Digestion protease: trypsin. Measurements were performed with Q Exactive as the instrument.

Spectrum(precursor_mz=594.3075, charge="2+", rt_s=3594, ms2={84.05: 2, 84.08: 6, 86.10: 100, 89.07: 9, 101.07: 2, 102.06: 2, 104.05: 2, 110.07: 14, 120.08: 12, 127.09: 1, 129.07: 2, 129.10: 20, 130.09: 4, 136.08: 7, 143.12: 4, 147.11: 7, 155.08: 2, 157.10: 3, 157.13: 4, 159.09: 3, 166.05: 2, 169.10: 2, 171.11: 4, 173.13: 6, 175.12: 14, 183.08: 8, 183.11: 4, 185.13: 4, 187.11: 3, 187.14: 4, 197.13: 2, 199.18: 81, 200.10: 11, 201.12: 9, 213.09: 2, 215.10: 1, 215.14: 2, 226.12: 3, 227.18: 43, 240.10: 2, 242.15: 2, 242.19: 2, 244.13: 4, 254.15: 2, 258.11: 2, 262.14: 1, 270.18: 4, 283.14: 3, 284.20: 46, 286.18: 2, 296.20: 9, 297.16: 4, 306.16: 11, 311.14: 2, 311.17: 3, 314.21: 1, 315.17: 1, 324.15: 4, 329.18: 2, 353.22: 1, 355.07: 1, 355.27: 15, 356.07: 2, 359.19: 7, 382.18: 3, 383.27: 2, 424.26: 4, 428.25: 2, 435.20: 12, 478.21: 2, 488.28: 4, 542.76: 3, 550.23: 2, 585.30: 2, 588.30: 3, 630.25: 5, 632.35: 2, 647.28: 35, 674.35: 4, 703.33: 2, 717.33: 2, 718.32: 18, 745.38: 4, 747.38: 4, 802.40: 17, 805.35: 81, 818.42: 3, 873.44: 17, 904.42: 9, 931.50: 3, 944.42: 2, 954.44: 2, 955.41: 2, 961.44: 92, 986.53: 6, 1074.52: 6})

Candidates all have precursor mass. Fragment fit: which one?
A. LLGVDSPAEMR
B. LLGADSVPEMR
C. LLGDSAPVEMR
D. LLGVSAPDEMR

Candidate D: LLGVSAPDEMR.

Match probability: 0.99
Marked peaks:
84.05: imm E-H2O
86.10: imm L/I
102.06: imm E
104.05: imm M
129.10: internal-GV-CO
143.12: internal-LG-CO
157.10: internal-GV
169.10: internal-AP
171.11: internal-LG
175.12: y1
187.11: internal-VS
199.18: a2
213.09: internal-PD
226.12: internal-GVS-H2O
227.18: b2
244.13: internal-GVS
270.18: internal-LGV
284.20: b3
306.16: y2
315.17: internal-GVSA
324.15: y5^2
355.27: a4
383.27: b4
435.20: y3
550.23: y4
585.30: prec-H2O^2
630.25: y5-NH3
647.28: y5
718.32: y6
805.35: y7
904.42: y8
961.44: y9
1074.52: y10